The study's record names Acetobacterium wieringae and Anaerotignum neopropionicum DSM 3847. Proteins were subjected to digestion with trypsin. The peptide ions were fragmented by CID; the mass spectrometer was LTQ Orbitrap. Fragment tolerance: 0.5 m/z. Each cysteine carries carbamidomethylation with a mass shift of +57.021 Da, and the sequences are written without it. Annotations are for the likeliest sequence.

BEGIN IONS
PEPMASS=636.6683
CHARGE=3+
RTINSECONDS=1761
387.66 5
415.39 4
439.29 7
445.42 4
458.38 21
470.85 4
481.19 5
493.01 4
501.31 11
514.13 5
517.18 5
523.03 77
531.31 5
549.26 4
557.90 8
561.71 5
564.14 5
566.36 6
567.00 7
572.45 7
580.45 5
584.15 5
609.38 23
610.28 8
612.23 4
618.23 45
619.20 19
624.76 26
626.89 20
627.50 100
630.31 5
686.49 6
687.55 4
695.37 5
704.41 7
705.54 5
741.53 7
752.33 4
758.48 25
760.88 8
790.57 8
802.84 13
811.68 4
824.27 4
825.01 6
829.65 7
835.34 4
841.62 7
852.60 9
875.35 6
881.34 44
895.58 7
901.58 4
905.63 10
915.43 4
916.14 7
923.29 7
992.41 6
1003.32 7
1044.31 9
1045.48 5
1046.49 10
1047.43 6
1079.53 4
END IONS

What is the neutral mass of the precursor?
First m/z − 1.00728, then × 3: 1906.983 Da.

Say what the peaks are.
- 501.31: y4
- 630.31: y5
- 758.48: y6
- 802.84: y14^2
- 852.60: y15^2
- 881.34: b16^2 or y16^2
- 905.63: b8
- 992.41: b9
- 1079.53: b10

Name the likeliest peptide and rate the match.
FGVTSHYLSSAQEIQIK
Conf.: confident

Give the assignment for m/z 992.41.
The peak at m/z 992.41 is the ion b9, which here means the first 9 residues (FGVTSHYLS), charge 1+.

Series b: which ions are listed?
b8, b9 and b10.